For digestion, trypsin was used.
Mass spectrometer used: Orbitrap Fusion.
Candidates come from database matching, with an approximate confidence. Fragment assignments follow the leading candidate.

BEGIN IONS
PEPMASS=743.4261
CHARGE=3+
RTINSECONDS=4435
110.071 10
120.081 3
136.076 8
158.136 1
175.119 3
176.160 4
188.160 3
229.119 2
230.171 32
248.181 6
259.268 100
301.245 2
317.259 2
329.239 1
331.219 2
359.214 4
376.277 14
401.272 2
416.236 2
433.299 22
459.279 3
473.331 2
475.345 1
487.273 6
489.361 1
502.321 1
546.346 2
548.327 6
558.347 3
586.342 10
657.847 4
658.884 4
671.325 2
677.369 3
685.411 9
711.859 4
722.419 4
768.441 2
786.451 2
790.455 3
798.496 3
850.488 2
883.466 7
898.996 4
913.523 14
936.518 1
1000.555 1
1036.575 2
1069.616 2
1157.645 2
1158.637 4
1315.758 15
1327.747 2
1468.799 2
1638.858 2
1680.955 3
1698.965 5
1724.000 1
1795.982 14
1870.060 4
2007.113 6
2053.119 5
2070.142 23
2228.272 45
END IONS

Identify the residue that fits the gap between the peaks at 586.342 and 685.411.
Peak-to-peak difference 99.069; matches valine (V), residue mass 99.068.

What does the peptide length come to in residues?
Length: 17 residues.

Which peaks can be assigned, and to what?
376.28  y1 +K(tmt)
433.30  y2 +G
548.33  y3 +N(deam)
677.37  y4 +E
790.46  y5 +L
1315.76  y10
1870.06  y16
359.21  b1 +(tmt)-E
416.24  b2 +G
487.27  b3 +A
586.34  b4 +V
685.41  b5 +V
798.50  b6 +I
913.52  b7 +D
1069.62  b9 +VG
1680.96  b14
1795.98  b15 +N(deam)
1724.00  y14-H2O
331.22  a1
459.28  a3
558.35  a4
2228.27  p
230.17  intact tag

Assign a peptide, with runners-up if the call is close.
(tmt)-EGAVVIDVGVNRLEN(deam)GK(tmt)
Confidence: very high

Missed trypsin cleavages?
The number of missed sites is 1: after R12.

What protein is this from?
Bifunctional protein FolD (folD, P54382), residues 222 to 238.

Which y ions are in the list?
y1, y2, y3, y4, y5, y10 and y16.